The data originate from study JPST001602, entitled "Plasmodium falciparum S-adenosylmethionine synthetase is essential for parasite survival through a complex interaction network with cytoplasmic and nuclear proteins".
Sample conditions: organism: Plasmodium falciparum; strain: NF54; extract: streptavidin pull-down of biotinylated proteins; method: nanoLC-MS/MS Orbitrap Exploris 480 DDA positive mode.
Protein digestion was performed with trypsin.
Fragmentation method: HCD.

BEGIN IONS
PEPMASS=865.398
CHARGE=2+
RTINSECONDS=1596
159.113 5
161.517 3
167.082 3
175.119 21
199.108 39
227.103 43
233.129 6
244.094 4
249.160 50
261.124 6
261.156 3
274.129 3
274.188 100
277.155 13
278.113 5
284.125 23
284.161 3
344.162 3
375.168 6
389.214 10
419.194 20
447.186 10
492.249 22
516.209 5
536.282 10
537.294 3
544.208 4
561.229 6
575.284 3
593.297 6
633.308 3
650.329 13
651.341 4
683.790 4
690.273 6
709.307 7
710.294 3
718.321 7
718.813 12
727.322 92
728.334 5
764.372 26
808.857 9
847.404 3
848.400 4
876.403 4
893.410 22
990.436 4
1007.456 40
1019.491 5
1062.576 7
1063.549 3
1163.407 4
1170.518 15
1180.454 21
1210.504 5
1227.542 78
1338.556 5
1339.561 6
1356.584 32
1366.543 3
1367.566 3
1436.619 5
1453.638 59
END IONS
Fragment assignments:
y1	175.119
y2	274.188
y3	389.214
y4	536.282
y5	650.329
y6	764.372
y7	893.410
y8	1007.456
y9	1170.518
y10	1227.542
y11	1356.584
y12	1453.638
y12++	727.322
y13++	808.857
b2	277.155
y8-NH3	990.436
y10-NH3	1210.504
y11-NH3	1339.561
y12-NH3	1436.619
y12-H2O++	718.321
y12-NH3++	718.813
a2	249.160
int. PE-CO	199.108
int. PE	227.103
int. YP-CO	233.129
int. NE	244.094
int. YP	261.124
int. YN	278.113
int. PEG	284.125
int. YPEG	447.186
int. PEGYN	561.229
int. PEGYNE	690.273
Putative IDs:
1) LYPEGYNENNFDVR (prob. 99%)
Modified residues: none
Theoretical neutral mass: 1728.7744 Da
Explained intensity: 81%
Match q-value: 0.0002
Order not shown by the fragments: none